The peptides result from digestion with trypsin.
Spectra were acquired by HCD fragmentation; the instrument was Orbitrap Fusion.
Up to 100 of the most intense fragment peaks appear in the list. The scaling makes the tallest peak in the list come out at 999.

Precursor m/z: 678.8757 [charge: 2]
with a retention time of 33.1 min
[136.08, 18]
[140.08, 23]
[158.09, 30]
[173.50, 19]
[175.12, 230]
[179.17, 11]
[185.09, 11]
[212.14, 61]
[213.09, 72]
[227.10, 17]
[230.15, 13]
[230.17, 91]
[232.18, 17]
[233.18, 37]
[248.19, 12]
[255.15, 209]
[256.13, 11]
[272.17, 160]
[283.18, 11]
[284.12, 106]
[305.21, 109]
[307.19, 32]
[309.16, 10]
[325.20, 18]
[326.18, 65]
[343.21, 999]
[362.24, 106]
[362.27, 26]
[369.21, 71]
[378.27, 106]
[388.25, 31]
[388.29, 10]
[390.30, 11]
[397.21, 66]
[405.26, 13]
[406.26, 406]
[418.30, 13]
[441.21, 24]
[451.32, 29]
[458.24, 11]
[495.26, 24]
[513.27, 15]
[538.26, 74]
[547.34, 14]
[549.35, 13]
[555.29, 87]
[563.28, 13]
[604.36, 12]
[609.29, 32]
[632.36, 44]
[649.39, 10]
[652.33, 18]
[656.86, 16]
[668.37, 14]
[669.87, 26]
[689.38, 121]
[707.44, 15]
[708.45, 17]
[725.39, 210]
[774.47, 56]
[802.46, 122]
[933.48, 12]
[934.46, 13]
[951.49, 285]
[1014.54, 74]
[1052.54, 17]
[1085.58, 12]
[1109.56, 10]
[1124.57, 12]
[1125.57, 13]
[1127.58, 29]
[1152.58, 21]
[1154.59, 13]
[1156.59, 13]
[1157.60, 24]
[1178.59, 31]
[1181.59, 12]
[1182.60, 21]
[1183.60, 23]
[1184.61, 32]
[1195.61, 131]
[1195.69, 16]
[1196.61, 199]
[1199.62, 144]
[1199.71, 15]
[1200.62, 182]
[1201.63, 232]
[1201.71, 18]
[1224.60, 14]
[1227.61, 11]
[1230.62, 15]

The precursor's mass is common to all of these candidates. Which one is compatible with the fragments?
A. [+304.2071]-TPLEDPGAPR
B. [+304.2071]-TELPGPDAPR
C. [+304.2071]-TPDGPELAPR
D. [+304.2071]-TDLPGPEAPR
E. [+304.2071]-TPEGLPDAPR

Candidate E.

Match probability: 0.99
Assigned peaks: 175.12 [y(1)], 272.17 [y(2)], 343.21 [y(3)], 458.24 [y(4)], 555.29 [y(5)], 668.37 [y(6)], 725.39 [y(7)], 951.49 [y(9)], 406.26 [b(1)], 632.36 [b(3)], 689.38 [b(4)], 802.46 [b(5)], 1014.54 [b(7)], 1085.58 [b(8)], 158.09 [y(1)-17], 255.15 [y(2)-17], 325.20 [y(3)-18], 326.18 [y(3)-17], 441.21 [y(4)-17], 538.26 [y(5)-17], 933.48 [y(9)-18], 934.46 [y(9)-17], 378.27 [a(1)], 604.36 [a(3)], 774.47 [a(5)], 669.87 [precursor-18^2], 185.09 [internal-PD-28], 213.09 [internal-PD], 227.10 [internal-PE], 284.12 [internal-PEG], 397.21 [internal-PEGL], 609.29 [internal-PEGLPD], 305.21 [tag ion]